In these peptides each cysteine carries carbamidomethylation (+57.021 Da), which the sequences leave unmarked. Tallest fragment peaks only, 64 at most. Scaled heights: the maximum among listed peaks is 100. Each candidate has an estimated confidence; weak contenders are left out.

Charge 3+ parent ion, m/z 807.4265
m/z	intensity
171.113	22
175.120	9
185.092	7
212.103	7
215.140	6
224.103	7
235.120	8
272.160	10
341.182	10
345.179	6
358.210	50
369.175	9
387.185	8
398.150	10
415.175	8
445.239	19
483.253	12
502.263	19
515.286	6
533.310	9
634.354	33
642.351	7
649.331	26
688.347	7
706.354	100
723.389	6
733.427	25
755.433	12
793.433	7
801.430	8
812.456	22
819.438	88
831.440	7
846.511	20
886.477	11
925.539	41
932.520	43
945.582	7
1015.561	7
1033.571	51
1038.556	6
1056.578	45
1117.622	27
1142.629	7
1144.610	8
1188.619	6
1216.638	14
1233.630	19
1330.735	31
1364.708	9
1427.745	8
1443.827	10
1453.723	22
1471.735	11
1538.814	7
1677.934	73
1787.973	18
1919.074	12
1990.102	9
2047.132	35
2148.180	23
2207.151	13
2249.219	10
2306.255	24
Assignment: AVTDKPSLLMCK[Carbamyl]TIIGFGSPNK (highly likely, 90%)
Modifications: carbamylation on K12
Molecular formula: C106H178N28O32S2
Monoisotopic mass: 2419.2603 Da
Precursor error: -1.1 ppm
Backbone bonds with an ion: 15 of 21
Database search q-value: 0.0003
Neutral mass: 2419.258 Da
Residues whose order the peaks leave open: A1-V2, P6-L8, C11-K12, P20-K22
Assigned peaks: y3 at 358.21, y4 at 445.24, y5 at 502.26, y6 at 649.33, y7 at 706.35, y8 at 819.44, y9 at 932.52, y10 at 1033.57, y12 at 1364.71, b2 at 171.11, b3 at 272.16, b4 at 387.19, b5 at 515.29, b8 at 812.46, b9 at 925.54, b10 at 1056.58, b14²⁺ at 801.43, b16²⁺ at 886.48, y3-NH3 at 341.18, y7-H2O at 688.35, y10-H2O at 1015.56, b4-H2O at 369.18, b13-NH3 at 1471.74, PS internal at 185.09, PN internal at 212.10, TI internal at 215.14, TDK internal at 345.18

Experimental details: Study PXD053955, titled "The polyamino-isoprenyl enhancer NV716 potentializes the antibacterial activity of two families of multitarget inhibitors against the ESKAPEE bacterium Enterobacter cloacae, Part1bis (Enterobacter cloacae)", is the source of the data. Species: Enterobacter cloacae. Sample details: strain: ATCC 23355; material: cell lysate; extract: streptavidin enrichment of click-labelled proteins. The digesting enzyme was trypsin. The spectra were recorded on Q Exactive Plus. Peaks come from MaxQuant's processed lists, in which most multiply charged fragments are given as 1+.